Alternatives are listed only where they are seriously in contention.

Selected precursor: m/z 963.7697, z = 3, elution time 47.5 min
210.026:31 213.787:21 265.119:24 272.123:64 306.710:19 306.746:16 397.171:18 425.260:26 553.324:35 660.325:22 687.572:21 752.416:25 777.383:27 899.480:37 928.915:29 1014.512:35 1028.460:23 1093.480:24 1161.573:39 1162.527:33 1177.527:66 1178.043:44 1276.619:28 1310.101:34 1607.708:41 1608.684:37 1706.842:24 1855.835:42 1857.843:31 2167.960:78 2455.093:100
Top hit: GDVYTGLQAETFSEDDFDFAQQHLR - 0.99
Modified residues: none
Calculated monoisotopic mass: 2888.2889 Da
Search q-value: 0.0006
Annotation: y21 = 2455.093; y20 2+ = 1177.527; b3 = 272.123; y15 = 1855.835; y13 = 1607.708; y9 = 1161.573; y7 = 899.480; y8 = 1014.512; y4 = 553.324; y10 = 1276.619; y3 = 425.260; y6 = 752.416; internal YT = 265.119; y17 2+ = 1028.460

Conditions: Enzymatic digestion was performed using trypsin. Instrument for these spectra: Q Exactive Plus.